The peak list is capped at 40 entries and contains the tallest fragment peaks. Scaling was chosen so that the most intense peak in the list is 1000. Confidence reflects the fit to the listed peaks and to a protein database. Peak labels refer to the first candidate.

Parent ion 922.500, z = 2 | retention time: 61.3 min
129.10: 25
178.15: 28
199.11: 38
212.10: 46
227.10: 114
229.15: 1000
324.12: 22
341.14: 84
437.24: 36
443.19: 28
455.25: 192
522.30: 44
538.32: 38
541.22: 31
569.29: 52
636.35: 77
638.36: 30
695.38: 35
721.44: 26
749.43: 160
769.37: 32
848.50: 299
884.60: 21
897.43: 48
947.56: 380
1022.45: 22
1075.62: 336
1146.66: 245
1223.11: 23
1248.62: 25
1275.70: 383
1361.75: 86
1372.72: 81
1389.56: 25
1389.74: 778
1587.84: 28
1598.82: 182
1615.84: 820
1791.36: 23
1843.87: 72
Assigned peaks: internal-PE-CO = 199.11, internal-NP = 212.10, internal-PE = 227.10, y2 = 229.15, internal-ENP = 341.14, y4-H2O = 437.24, internal-QAEN = 443.19, y4 = 455.25, b5 = 522.30, b10²⁺ = 538.32, y5 = 569.29, b6 = 636.35, b12²⁺ = 638.36, b13²⁺ = 695.38, a7 = 721.44, b7 = 749.43, y7 = 769.37, b8 = 848.50, y8 = 897.43, b9 = 947.56, b10 = 1075.62, b11 = 1146.66, b12 = 1275.70, a13 = 1361.75, b13-NH3 = 1372.72, b13 = 1389.74, a15 = 1587.84, b15-NH3 = 1598.82, b15 = 1615.84
Suggested sequence: TVAIHNIVVQAENPEPL - 0.99
Elemental formula: C82H134N22O26 | Calculated mass: 1842.9840 Da | Cleavages seen: 10 of 16 | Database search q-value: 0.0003 | Protein: Cadherin-17 (CDH17, A6H7H6) | Position in protein: 523-539 | Organism: Bos taurus | Precursor neutral mass: 1842.985 Da | Order not fixed by the main ion series: T1-H5, P14-E15, P16-L17

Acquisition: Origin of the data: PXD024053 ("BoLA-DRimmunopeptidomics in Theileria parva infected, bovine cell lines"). Species: Bos taurus. Cell lysis, BoLA-I depletion then BoLA-DR immunoaffinity capture (ILA-21), acid elution, RP-HPLC fractionation with odd/even pooling; nanoLC-MS/MS on PepMap C18, HCD top20 on Orbitrap Fusion Lumos or Q Exactive HF-X. These peptides were analyzed without prior protease digestion.